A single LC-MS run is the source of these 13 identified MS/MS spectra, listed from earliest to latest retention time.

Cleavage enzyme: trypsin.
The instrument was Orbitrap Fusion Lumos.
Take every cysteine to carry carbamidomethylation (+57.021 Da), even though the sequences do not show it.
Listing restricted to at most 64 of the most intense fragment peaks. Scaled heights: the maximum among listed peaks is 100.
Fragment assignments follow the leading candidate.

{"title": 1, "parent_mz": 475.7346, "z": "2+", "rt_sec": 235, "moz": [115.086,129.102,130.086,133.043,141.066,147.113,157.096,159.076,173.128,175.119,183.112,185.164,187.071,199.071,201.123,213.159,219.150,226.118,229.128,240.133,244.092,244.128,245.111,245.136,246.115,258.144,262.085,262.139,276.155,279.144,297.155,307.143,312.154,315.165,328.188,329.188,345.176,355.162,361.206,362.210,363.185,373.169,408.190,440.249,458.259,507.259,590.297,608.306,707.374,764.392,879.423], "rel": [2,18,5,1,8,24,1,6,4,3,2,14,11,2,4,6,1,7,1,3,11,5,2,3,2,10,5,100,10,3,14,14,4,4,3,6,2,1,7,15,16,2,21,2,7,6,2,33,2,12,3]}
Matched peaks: 608.31 y5 | 147.11 y1 | 408.19 y3 | 129.10 y1-H2O | 307.14 y2 | 764.39 y7 | 244.09 b3 | 187.07 b2 | 258.14 int(GVT) | 159.08 a2 | 507.26 y4 | 130.09 y1-NH3 | 240.13 int(GVT-H2O) | 879.42 y8 | 373.17 int(DGVT) | 707.37 y6 | 590.30 y5-H2O | 133.04 imm C(cam)
Peptide: ADGVTVTCK (almost certain, 99%)
Stretches of unproven order: none

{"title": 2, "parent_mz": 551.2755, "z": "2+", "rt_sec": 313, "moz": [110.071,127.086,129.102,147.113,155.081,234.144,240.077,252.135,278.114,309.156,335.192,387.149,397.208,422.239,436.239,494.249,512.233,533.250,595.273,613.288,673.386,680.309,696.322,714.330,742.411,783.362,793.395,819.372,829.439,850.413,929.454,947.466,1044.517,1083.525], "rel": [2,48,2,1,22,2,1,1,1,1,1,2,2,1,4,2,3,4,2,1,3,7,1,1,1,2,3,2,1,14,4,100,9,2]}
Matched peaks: 947.47 y9 | 127.09 a2 | 155.08 b2 | 850.41 y8 | 1044.52 y10 | 680.31 y6 | 929.45 y9-H2O | 436.24 y4 | 533.25 y5-H2O | 512.23 int(PGLED) | 793.40 y7 | 129.10 y1-H2O | 234.14 y2 | 397.21 int(PGLE) | 252.14 b3 | 309.16 b4 | 422.24 b5 | 147.11 y1 | 335.19 y3
Peptide: GPPGLEDTTSK (almost certain, 99%)
Stretches of unproven order: E6-D7

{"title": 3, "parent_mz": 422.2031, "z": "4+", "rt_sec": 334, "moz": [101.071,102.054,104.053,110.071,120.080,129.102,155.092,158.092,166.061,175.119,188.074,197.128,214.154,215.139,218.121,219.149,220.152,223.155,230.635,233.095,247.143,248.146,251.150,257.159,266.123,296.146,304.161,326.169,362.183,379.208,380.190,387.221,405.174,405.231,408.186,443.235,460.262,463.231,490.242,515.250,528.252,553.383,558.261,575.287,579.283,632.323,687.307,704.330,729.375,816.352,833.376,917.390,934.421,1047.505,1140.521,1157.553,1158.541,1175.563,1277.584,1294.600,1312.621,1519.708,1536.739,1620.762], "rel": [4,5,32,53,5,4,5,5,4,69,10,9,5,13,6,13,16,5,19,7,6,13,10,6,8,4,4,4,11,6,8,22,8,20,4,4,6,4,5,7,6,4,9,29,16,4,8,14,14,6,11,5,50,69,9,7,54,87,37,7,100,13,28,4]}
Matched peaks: 1312.62 y10 | 1175.56 y9 | 1047.51 y8 | 175.12 y1 | 1158.54 y9-NH3 | 110.07 imm H | 934.42 y7 | 104.05 imm M | 575.29 y4 | 1536.74 y12-H2O | 230.64 y3 2+ | 579.28 y9-H2O 2+ | 704.33 y5 | 215.14 int(LT) | 362.18 int(ELH-H2O) | 833.38 y6 | 251.15 int(LH) | 558.26 y4-NH3 | 197.13 int(LT-H2O) | 266.12 int(HQ) | 687.31 y5-NH3 | 380.19 int(ELH) | 1157.55 y9-H2O | 1294.60 y10-H2O | 233.10 a2 | 515.25 y8-H2O 2+ | 379.21 int(LHQ) | 816.35 y6-NH3 | 460.26 y3 | 158.09 y1-NH3 | 102.05 imm E | 917.39 y7-NH3 | 223.16 int(LH-CO) | 304.16 y2 | 101.07 imm Q | 408.19 y6-H2O 2+ | 443.24 y3-NH3
Peptide: MELHQLTEEDRER (almost certain, 99%)
Stretches of unproven order: M1-L3

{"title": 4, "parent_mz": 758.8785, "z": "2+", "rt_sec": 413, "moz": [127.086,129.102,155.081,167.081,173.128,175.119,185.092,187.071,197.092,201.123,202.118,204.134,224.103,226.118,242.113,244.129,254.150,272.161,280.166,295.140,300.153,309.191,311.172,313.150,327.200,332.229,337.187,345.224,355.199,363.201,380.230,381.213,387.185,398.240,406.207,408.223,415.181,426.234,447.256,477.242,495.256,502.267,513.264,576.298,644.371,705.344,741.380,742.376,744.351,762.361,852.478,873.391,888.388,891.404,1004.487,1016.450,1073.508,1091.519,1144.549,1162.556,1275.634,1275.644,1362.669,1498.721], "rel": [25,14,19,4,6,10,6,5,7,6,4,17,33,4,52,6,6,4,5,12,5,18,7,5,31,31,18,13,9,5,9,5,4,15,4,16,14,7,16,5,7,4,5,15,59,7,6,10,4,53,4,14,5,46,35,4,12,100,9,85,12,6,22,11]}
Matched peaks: 1091.52 y10 | 1162.56 y11 | 762.36 y7 | 242.11 b3 | 891.40 y8 | 1004.49 y9 | 224.10 b3-H2O | 332.23 y3 | 327.20 a4 | 127.09 a2 | 1362.67 y13 | 155.08 b2 | 337.19 b4-H2O | 204.13 y2 | 408.22 b5-H2O | 447.26 y4 | 576.30 y5 | 398.24 a5 | 129.10 y1-H2O | 873.39 y8-H2O | 1073.51 y10-H2O | 355.20 b4 | 1144.55 y11-H2O | 495.26 b6-H2O | 705.34 y6 | 426.23 b5 | 201.12 int(SL) | 1275.64 y12 | 254.15 int(SLA-H2O) | 173.13 int(SL-CO) | 185.09 int(PS) | 244.13 int(DK) | 187.07 int(EG) | 513.26 b6 | 300.15 int(LEG) | 167.08 int(PS-H2O) | 744.35 y7-H2O | 272.16 int(SLA) | 387.19 int(SLEG)
Peptide: GPSLASLEGEEDKGK (almost certain, 99%)
Stretches of unproven order: G1-P2, G14-K15

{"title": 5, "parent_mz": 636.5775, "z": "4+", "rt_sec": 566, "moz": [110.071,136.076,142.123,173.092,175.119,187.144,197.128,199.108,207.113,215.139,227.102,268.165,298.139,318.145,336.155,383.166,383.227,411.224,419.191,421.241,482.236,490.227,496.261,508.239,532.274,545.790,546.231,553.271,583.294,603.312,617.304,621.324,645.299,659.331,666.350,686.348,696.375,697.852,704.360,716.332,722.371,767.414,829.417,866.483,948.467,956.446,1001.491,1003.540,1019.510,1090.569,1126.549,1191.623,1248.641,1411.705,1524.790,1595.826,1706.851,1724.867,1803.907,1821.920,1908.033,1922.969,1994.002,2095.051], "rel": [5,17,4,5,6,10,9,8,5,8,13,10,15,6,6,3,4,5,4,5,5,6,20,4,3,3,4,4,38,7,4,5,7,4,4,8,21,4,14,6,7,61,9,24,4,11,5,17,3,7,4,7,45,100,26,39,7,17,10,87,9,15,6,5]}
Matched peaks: 1411.71 y13 | 1821.92 y17 | 767.41 y7 | 1248.64 y12 | 1595.83 y15 | 583.29 y5 | 1524.79 y14 | 866.48 y8 | 696.38 y6 | 496.26 y4 | 136.08 imm Y | 1724.87 y16 | 1003.54 y9 | 1922.97 y18 | 298.14 int(PEA) | 704.36 b7-H2O | 227.10 int(PE) | 187.14 a2 | 1803.91 y17-H2O | 268.17 b3-H2O | 197.13 b2-H2O | 215.14 b2 | 199.11 int(TP) | 603.31 b6-H2O | 722.37 b7 | 1191.62 y11 | 1706.85 y16-H2O | 1090.57 y10 | 175.12 y1 | 318.15 int(TAY-H2O) | 1994.00 y19 | 336.16 int(TAY) | 411.22 int(PEAI) | 621.32 b6 | 173.09 int(TA) | 1001.49 b10-H2O | 2095.05 y20 | 110.07 imm H | 948.47 b9 | 532.27 b5-H2O | 545.79 y10 2+ | 383.17 int(GTSH) | 1019.51 b10
Peptide: LTAYTATPEAIYGTSHVAISPSHR (almost certain, 99%)
Stretches of unproven order: L1-T2, A3-Y4, P21-H23

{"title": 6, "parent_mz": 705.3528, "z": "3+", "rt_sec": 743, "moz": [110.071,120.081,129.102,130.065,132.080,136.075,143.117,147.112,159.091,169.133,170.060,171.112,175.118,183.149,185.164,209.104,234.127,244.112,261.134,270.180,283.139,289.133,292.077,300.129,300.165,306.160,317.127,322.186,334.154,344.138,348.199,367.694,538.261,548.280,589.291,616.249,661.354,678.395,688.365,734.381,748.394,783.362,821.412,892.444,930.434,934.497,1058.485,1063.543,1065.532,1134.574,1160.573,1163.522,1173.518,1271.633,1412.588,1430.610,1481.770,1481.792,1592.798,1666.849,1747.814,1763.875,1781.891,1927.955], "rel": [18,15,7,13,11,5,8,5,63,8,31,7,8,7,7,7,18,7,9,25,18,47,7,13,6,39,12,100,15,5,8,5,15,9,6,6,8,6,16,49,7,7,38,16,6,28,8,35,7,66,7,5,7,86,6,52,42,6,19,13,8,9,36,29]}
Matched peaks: 322.19 y2 | 1271.63 y11 | 1134.57 y10 | 159.09 imm W | 734.38 y6 | 1481.77 y13 | 306.16 a2 | 821.41 y7 | 1063.54 y9 | 1927.96 y17 | 934.50 y8 | 1592.80 y14-NH3 | 283.14 int(GQP) | 110.07 imm H | 538.26 y4 | 334.15 b2 | 120.08 imm F | 300.13 int(NGQ) | 1666.85 y15 | 548.28 int(PIHAE) | 1763.88 y16-NH3 | 348.20 int(PIH) | 175.12 y1 | 209.10 int(HA) | 616.25 b5-NH3 | 367.69 y6 2+ | 1163.52 b10-NH3
Peptide: WFNGQPIHAELSPVTDFR (almost certain, 99%)
Stretches of unproven order: G4-Q5, P6-I7, P13-V14, T15-D16

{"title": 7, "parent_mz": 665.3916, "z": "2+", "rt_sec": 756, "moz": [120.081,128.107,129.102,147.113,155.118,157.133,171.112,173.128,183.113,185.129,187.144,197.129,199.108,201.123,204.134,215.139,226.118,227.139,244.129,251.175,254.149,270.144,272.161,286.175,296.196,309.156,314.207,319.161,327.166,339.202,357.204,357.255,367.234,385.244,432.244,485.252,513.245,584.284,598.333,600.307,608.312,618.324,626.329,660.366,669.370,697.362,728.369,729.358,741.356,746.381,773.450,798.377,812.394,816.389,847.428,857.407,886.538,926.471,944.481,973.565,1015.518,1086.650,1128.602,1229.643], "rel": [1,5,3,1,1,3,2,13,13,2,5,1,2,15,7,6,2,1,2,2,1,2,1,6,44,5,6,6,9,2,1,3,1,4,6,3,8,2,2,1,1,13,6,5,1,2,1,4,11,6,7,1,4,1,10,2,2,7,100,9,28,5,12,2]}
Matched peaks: 973.57 y9 | 773.45 y7 | 660.37 y6 | 1086.65 y10 | 244.13 b2 | 886.54 y8 | 226.12 b2-H2O | 339.20 b3-H2O
Peptide: DKLSIIGEVLSR (highly likely, 90%)
Stretches of unproven order: D1-K2, G7-R12

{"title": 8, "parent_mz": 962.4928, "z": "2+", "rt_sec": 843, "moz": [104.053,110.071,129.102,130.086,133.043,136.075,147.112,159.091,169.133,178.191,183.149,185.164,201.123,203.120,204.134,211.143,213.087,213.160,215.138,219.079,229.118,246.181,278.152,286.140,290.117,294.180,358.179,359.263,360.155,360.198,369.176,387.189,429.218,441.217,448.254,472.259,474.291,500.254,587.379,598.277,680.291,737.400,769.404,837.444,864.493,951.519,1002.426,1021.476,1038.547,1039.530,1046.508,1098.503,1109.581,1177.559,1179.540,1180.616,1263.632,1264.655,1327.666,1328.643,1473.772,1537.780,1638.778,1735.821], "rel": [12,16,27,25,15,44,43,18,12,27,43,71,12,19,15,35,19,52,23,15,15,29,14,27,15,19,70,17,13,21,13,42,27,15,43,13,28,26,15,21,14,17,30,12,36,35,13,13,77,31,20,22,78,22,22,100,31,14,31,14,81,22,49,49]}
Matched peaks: 1180.62 y12 | 1109.58 y11 | 1038.55 y10 | 358.18 int(PLM(ox)) | 136.08 imm Y | 147.11 y1 | 387.19 b4 | 864.49 y8 | 951.52 y9 | 1327.67 y13 | 769.40 y15 2+ | 246.18 y2 | 474.29 y4 | 429.22 int(PLM(ox)A) | 286.14 b3 | 129.10 y1-H2O | 500.25 int(PLM(ox)AA) | 130.09 y1-NH3 | 1537.78 y15 | 359.26 y3 | 737.40 y15-CH4SO 2+ | 587.38 y5 | 290.12 int(M(ox)AA) | 369.18 b4-H2O | 104.05 imm M
Peptide: GDITPLM(ox)AASSGGYLDIVK (almost certain, 99%)
Stretches of unproven order: G1-I3, P5-L6, G12-Y14

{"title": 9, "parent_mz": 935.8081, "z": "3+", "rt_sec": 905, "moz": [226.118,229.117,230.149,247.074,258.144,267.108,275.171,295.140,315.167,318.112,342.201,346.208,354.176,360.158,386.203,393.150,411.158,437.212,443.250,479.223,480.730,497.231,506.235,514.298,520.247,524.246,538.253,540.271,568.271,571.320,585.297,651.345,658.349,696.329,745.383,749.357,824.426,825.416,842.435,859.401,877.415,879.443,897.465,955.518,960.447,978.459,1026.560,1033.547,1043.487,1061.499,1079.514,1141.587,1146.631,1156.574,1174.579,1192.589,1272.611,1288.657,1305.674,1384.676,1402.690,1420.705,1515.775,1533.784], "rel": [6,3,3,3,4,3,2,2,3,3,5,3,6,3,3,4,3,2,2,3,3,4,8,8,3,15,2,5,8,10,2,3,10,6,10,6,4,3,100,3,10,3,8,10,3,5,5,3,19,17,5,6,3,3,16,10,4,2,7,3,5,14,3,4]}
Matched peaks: 842.44 y9 | 1061.50 b10-H2O | 1174.58 b11-H2O | 524.25 b5 | 1420.71 b13 | 955.52 y10 | 571.32 y6 | 877.42 b8 | 1192.59 b11 | 658.35 y7 | 745.38 y8 | 506.24 b5-H2O | 514.30 y5 | 1305.67 b12 | 354.18 int(PQQ) | 1141.59 y12 | 226.12 int(PQ) | 749.36 b7 | 1402.69 b13-H2O | 978.46 b9 | 1026.56 y11 | 1079.51 b10 | 342.20 int(LLD) | 258.14 y2-NH3 | 1533.78 b14 | 824.43 y9-H2O | 393.15 b4-H2O | 1272.61 y13 | 497.23 int(PSSGPA) | 267.11 b2 | 825.42 y9-NH3 | 960.45 b9-H2O | 411.16 b4 | 346.21 y3 | 229.12 int(LD) | 360.16 int(DLM) | 859.40 b8-H2O | 480.73 b9-H2O 2+ | 1515.78 b14-H2O | 247.07 int(MD) | 318.11 int(MDA) | 1288.66 b12-NH3 | 443.25 int(TLLD) | 275.17 y2
Peptide: EHGSLPQQTTLLDLMDALPSSGPAAQK (almost certain, 99%)
Stretches of unproven order: E1-H2, G3-S4, P6-Q7, P23-A24, Q26-K27

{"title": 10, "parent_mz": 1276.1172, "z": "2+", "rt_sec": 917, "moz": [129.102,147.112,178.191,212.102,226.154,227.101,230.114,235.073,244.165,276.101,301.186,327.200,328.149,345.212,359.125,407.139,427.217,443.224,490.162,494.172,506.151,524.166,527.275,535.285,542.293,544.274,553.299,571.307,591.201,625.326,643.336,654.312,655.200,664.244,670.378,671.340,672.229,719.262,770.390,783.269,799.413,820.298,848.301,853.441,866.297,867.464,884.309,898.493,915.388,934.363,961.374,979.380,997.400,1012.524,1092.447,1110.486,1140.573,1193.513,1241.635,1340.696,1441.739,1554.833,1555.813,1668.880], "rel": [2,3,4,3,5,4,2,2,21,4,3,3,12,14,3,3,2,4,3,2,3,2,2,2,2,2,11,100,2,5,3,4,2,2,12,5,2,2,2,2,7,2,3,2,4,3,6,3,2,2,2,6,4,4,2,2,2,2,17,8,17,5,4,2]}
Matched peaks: 571.31 y5 | 244.17 y2 | 1441.74 y13 | 1241.64 y11 | 345.21 y3 | 670.38 y6 | 328.15 int(PET) | 553.30 y5-H2O | 1340.70 y12 | 799.41 y7 | 979.38 b9-H2O | 884.31 b8 | 1554.83 y14 | 226.15 y2-H2O | 443.22 int(VTQN) | 866.30 b8-H2O | 997.40 b9 | 227.10 int(PE) | 1012.52 y9 | 407.14 int(M(ox)MQ) | 147.11 y1 | 327.20 y3-H2O | 898.49 y8 | 506.15 b5-H2O | 359.13 b4-H2O | 212.10 int(QT-H2O) | 655.20 b6 | 494.17 int(SM(ox)MQ) | 783.27 b7 | 1140.57 y10 | 230.11 int(QT) | 427.22 int(VPET) | 1193.51 b11-H2O | 719.26 b7-CH4SO | 129.10 y1-H2O | 235.07 int(SM(ox)) | 1110.49 b10 | 524.17 b5
Peptide: DSSSM(ox)MQTLLTVTQNVEVPETPK (highly likely, 95%); alternatively DSSSMM(ox)QTLLTVTQNVEVPETPK (less likely, 5%)
Localization is not certain.
Stretches of unproven order: D1-M5, P19-E20

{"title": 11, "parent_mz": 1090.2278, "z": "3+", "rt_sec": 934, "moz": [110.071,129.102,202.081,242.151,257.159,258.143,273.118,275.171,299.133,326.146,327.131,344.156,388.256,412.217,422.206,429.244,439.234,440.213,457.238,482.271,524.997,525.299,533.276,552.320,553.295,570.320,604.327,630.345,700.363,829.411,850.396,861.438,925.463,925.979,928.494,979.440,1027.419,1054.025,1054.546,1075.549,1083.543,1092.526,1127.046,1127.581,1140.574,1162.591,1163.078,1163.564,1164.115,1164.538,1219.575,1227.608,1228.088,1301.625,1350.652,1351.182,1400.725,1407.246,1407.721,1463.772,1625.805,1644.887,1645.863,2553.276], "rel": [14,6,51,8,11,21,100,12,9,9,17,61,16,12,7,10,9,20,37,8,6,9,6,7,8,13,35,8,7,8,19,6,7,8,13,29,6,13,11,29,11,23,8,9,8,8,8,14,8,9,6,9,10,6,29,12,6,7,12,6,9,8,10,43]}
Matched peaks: 273.12 b3 | 344.16 b4 | 202.08 b2 | 457.24 b5 | 604.33 y5 | 979.44 y8 | 1092.53 y9 | 258.14 y2-NH3 | 440.21 b5-NH3 | 850.40 y7 | 327.13 b4-NH3 | 388.26 y3 | 110.07 imm H | 1163.56 y10 | 928.49 b17 2+ | 570.32 b6 | 275.17 y2 | 257.16 y2-H2O | 429.24 a5 | 439.23 b5-H2O | 326.15 b4-H2O | 482.27 int(PIRD) | 1644.89 b15 | 242.15 int(IQ) | 1162.59 y20 2+ | 553.30 b6-NH3 | 552.32 b6-H2O | 700.36 b7-NH3 | 129.10 y1-H2O
Peptide: SNAALLFVEAFPIRDPNLHAIEMDSEIQK (almost certain, 99%)
Stretches of unproven order: S1-N2, F7-E9, A10-D15, P16-N17, L18-H19, M23-D24, S25-E26, Q28-K29

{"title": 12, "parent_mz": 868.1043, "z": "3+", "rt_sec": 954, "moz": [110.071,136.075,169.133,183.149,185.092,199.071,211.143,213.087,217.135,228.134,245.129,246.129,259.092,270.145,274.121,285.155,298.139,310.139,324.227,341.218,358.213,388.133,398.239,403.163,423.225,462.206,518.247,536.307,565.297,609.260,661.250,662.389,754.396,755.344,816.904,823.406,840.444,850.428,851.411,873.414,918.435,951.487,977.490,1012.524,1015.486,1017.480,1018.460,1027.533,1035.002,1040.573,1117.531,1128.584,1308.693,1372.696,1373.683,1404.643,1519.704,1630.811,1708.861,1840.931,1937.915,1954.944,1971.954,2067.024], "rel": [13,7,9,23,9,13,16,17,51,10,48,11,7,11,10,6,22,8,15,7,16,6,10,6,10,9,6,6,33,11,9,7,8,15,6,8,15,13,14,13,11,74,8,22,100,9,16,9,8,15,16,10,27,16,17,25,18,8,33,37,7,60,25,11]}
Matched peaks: 1015.49 y9 | 951.49 y9-CH4SO | 1954.94 y17-NH3 | 217.14 a2 | 245.13 b2 | 1308.69 y12-CH4SO | 1971.95 y17 | 1018.46 b8 | 1372.70 y12 | 358.21 b3 | 1117.53 b9 | 110.07 imm H | 918.44 y8 | 609.26 int(PSASEH) | 2067.02 y18-H2O | 1128.58 y10 | 977.49 y17-H2O 2+ | 403.16 int(CLE) | 518.25 b4 | 388.13 int(EEE)
Peptide: MIICLEEEVLPFIPSASEHM(ox)LK (highly likely, 90%)
Stretches of unproven order: M1-I2, P11-F12, S15-K22

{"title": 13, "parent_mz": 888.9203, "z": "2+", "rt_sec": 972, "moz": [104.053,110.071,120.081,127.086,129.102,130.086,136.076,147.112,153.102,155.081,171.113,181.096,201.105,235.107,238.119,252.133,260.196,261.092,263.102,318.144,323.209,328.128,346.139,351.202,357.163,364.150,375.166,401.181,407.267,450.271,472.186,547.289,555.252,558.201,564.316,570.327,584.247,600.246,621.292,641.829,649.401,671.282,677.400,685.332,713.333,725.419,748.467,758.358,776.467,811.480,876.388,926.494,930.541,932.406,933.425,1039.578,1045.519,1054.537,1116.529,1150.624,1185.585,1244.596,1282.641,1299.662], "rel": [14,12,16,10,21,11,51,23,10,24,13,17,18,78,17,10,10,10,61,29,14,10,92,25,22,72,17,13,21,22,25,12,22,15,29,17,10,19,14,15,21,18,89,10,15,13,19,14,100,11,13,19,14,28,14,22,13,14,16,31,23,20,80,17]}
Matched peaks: 346.14 b3-H2O | 1282.64 y10 | 235.11 a2 | 364.15 b3 | 263.10 b2 | 136.08 imm Y | 472.19 int(PMQD) | 147.11 y1 | 1185.59 y9 | 407.27 y3 | 129.10 y1-H2O | 926.49 y7 | 600.25 int(PMQDQ) | 570.33 y4 | 120.08 imm F | 641.83 y10 2+ | 1054.54 y8 | 104.05 imm M | 811.48 y6 | 130.09 y1-NH3 | 260.20 y2
Peptide: DFTMPMQDQLYFIK (almost certain, 99%)
Stretches of unproven order: D1-F2, Q9-L10